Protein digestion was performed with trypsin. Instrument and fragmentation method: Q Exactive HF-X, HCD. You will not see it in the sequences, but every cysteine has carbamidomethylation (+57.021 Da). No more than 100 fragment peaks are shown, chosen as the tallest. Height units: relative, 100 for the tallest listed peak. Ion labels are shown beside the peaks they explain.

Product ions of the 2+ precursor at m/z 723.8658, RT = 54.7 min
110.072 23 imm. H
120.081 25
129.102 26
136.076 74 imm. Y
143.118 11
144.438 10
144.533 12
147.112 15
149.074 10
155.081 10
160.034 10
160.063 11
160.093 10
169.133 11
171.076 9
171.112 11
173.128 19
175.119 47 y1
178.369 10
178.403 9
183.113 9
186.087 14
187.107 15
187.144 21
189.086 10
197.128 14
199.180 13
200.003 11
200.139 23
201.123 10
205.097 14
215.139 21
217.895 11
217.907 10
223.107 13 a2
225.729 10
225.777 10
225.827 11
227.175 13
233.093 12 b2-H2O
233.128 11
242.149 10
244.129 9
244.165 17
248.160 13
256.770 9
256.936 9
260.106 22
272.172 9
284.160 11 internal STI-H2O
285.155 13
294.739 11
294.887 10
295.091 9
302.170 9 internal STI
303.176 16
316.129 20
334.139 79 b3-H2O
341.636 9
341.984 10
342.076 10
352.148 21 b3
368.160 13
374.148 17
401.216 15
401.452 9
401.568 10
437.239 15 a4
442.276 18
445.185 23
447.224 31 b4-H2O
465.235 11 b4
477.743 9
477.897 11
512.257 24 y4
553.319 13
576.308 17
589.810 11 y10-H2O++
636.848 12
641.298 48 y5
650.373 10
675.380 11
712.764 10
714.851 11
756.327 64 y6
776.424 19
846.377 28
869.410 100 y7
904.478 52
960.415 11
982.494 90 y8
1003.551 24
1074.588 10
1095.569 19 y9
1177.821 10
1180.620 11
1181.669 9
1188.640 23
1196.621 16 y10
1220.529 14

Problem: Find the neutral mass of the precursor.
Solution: That works out to 1445.717 Da: (m/z − 1.00728) × 2.

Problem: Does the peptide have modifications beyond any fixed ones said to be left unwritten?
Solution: Nope.

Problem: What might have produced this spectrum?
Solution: YSTIILDEAHER [near certain]

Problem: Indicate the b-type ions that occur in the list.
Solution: b3 and b4.

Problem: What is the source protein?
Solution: RNA helicase (A0A0F7SK63), residues 175 to 186.